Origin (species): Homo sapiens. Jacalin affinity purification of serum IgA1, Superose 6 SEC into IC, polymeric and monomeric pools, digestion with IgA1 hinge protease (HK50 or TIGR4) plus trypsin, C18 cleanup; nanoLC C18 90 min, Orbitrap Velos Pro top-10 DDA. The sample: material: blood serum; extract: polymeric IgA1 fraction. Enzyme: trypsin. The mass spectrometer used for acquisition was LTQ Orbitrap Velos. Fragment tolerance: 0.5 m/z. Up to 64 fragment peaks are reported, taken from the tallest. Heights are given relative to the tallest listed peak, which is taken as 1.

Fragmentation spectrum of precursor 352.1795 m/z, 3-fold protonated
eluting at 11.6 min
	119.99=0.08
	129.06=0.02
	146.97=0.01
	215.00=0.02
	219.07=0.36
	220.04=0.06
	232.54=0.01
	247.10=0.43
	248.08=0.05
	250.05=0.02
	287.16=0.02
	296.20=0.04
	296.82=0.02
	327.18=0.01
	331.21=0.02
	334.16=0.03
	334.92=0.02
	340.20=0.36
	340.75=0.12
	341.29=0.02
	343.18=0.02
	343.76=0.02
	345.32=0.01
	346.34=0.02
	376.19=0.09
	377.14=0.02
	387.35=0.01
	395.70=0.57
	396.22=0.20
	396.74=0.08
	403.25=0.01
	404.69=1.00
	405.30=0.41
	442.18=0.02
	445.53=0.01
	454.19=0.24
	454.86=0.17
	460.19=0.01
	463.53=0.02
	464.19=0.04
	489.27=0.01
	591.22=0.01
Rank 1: FVESKDVCK, 0.99
Mods: none; Molecular formula: C46H75N11O15S; Error: +0.2 ppm; Explained intensity: 71%; From protein: Albumin (ALB, P02768); Species: Homo sapiens; Stretches of unproven order: S4-K5, D6-V7
Ions assigned: 129.06 [y1-H2O], 219.07 [a2], 247.10 [b2], 250.05 [y2], 296.20 [b5^2+], 340.20 [y6^2+], 376.19 [b3], 377.14 [b3 13C], 395.70 [y7-H2O^2+], 404.69 [y7^2+], 454.19 [y8^2+], 454.86 [b8^2+], 464.19 [y4]